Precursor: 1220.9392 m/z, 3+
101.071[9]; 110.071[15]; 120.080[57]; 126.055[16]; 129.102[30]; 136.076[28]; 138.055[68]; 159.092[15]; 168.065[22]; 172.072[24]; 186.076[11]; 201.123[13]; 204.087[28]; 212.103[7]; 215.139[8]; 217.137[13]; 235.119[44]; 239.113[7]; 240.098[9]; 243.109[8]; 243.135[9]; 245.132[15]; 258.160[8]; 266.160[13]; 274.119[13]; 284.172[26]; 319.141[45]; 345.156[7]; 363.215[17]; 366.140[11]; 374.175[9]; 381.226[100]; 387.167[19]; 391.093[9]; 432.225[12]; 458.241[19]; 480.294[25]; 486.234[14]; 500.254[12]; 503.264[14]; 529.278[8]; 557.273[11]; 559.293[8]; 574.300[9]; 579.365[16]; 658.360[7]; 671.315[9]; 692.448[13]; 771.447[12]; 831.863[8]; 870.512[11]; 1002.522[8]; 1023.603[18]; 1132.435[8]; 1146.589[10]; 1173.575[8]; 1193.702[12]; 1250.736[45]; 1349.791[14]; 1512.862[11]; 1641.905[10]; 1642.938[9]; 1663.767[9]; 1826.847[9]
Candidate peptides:
1. GNFLAANDQELDC[Carbamidomethyl]DVLMLEYVGGISMLIVVPHK [almost certain, 99%]
Modified residues: carbamidomethylation on C13
Molecular formula: C162H258N40O50S3
Monoisotopic mass: 3659.8038 Da
Share of listed intensity explained: 64%
Bond coverage: 16 of 32
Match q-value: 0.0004
Protein: Heparin cofactor 2 (SERPIND1, A0A6J2BGW6)
Location: 327-359
Observed mass: 3659.796 Da
Ions assigned: immonium Q 101.071, immonium H 110.071, immonium F 120.080, y(1)-H2O 129.102, immonium Y 136.076, b(2) 172.072, int IS 201.123, int EL-CO 215.139, int LM-CO 217.137, int PH 235.119, int EL 243.135, int LM 245.132, y(2)-H2O 266.160, y(2) 284.172, b(3) 319.141, y(3)-H2O 363.215, int MLE 374.175, y(3) 381.226, int DC[Carbamidomethyl]D 391.093, b(4) 432.225, y(4) 480.294, b(5)-NH3 486.234, b(5) 503.264, b(6)-NH3 557.273, b(6) 574.300, y(5) 579.365, b(7)-NH3 671.315, y(6) 692.448, y(9) 1023.603, y(11) 1193.702, y(12) 1250.736, y(13) 1349.791, y(14) 1512.862, y(15) 1641.905

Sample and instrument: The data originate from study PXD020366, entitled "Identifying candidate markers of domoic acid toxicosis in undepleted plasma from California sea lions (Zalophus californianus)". In terms of species, the sample is from Zalophus californianus. Re-analysis of undepleted plasma from California sea lions with or without chronic domoic acid toxicosis, to find candidate protein markers of the disease. 31 plasma samples (14 with toxicosis, 17 without) were analysed in randomized order by label-free shotgun proteomics, with a pooled sample as technical replicate. Plasma diluted, reduced (DTT), alkylated (chloroacetamide), LysC/trypsin digested, C18 spin-column cleanup; nanoLC C18 65 min gradient on Orbitrap Fusion Lumos, positive mode, data-dependent HCD, high-resolution MS1 and MS2, label-free MS1 quantification. Conditions of this sample: material: plasma, undepleted. Protease for the digest: trypsin. The spectra were recorded on Orbitrap Fusion Lumos.